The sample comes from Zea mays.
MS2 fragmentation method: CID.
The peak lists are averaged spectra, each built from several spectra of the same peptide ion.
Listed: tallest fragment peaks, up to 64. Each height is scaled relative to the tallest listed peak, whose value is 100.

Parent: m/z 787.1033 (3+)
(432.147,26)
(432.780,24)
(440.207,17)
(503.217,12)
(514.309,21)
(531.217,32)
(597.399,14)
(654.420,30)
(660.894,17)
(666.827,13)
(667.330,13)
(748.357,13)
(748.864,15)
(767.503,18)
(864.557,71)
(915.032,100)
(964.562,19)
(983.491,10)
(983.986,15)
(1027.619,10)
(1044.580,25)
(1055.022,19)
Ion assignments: 432.147 b4, 432.780 y8^2+, 503.217 a5, 514.309 y9^2+, 531.217 b5, 597.399 y5, 654.420 y6, 660.894 y12^2+, 666.827 b13^2+, 667.330 b13^2+ isotope, 748.357 b14^2+, 748.864 b14^2+ isotope, 767.503 y7, 864.557 y8, 915.032 y17^2+, 964.562 y18^2+, 1027.619 y9, 1044.580 y19^2+
Interpretation: DGVC(+57.02)VPGRPTPPVYPIGPIIVR
P(correct): 0.90
Other possibilities: -
Molecular formula: C108H175N29O28S
Calculated monoisotopic mass: 2358.2882 Da
Bonds covered: 9 of 21